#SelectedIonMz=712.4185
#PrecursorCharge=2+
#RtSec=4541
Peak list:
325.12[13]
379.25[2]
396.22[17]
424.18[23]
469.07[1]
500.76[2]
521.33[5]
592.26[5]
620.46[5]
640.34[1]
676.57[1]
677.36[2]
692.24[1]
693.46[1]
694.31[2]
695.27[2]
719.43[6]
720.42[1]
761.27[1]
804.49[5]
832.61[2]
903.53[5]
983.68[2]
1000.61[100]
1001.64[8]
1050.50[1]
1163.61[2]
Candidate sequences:
  (pyro)-QVNVPAIVVFLNK - 0.99
PTMs: cyclisation to pyroglutamate on the N-terminus | Formula: C68H110N16O17 | Mass error: -0.7 ppm | Bond coverage: 5 of 12 | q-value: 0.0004 | Neutral mass: 1422.822 Da | Residues whose order the peaks leave open: Q1-N3, P5-A6, V9-K13
Assigned peaks: {"1000.61": "y9", "424.18": "b4", "396.22": "a4", "325.12": "b3", "1001.64": "y9+i", "719.43": "y6", "804.49": "b8", "620.46": "y5", "592.26": "b6", "677.36": "a7", "500.76": "y9(2+)", "720.42": "y6+i"}

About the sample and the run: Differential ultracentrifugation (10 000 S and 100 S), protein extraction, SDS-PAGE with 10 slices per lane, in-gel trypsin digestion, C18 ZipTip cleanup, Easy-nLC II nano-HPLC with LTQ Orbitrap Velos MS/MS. Experimental condition: run type: fraction series; organism: Methanosaeta and Candidatus Velamenicoccus archaeovorus (enrichment culture); material: cells; medium: methanogenic medium with limonene as carbon source; fraction: gel slice 01. The protein sample was treated with trypsin for digestion. Spectra were recorded on LTQ Orbitrap Velos using CID fragmentation. The fragment scans are low resolution (about ±0.5 m/z).